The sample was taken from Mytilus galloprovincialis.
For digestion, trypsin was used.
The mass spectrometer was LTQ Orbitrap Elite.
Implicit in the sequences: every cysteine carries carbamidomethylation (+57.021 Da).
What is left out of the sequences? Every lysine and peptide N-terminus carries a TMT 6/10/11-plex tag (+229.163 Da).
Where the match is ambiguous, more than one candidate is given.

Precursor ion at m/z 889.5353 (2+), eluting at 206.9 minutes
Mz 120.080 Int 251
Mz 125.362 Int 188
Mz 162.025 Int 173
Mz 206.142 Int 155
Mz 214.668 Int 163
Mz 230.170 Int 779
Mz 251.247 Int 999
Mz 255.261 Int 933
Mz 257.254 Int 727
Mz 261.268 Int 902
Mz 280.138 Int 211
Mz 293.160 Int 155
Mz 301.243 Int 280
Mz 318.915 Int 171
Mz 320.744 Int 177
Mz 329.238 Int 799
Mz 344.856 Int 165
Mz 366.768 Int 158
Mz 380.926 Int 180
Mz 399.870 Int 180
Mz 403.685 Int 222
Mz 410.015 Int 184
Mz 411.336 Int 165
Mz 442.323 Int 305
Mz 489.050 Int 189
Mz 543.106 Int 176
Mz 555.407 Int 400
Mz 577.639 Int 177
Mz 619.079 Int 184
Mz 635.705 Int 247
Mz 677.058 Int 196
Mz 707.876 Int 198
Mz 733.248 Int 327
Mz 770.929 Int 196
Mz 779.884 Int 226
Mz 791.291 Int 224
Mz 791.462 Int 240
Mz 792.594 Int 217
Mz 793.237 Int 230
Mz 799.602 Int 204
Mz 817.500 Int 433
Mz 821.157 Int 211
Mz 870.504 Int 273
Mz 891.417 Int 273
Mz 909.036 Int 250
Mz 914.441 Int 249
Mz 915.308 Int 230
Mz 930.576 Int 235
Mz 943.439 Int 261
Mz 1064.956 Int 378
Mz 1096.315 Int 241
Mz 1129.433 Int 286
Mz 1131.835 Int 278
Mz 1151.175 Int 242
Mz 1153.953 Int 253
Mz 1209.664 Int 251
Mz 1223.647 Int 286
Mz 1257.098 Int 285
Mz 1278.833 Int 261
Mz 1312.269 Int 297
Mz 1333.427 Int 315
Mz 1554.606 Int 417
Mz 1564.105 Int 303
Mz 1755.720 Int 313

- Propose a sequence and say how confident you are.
  VILFDIGSAAWK
Estimated probability: 0.98

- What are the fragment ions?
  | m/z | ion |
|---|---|
| 791.46 | y5 |
| 1223.65 | y9 |
| 329.24 | b1 +V |
| 442.32 | b2 +I |
| 555.41 | b3 +L |
| 817.50 | b5 +FD |
| 930.58 | b6 +I |
| 301.24 | a1 |
| 120.08 | imm(F) |
| 230.17 | cleaved tag |

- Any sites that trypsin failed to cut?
  Missed sites: 0.

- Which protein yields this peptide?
  Glycogen [starch] synthase (MGAL_10B011801, A0A8B6G054), residues 124 to 135.